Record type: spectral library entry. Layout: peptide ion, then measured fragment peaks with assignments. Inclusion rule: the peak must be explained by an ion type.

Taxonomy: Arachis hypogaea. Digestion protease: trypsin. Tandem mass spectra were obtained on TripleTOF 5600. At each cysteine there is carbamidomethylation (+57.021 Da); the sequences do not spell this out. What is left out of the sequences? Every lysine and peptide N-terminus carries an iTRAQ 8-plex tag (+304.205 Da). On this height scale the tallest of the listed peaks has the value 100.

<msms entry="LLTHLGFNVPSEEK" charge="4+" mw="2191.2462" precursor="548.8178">
<mzs>102.05 110.07 352.20 376.24 418.29 447.25 451.32 461.29 531.38 562.35 580.35 604.44 614.42 632.42 650.38 709.39 741.49 769.49 796.45 882.57 939.58 1086.66 1200.71</mzs>
<intensities>14 100 15 19 74 14 81 13 37 22 28 13 38 50 18 15 18 49 43 28 48 24 72</intensities>
<annotation>"E immonium" "H immonium" "int(LTH)" "b4-H2O(2+)" "b1" "y5(2+)" "y1" "b6-H2O(2+)" "b2" "y2-H2O" "y2" "a3" "b3-H2O" "b3" "b9(2+)" "y3" "a4" "b4" "y4" "b5" "b6" "b7" "b8"</annotation>
</msms>
Assignment confidence: firm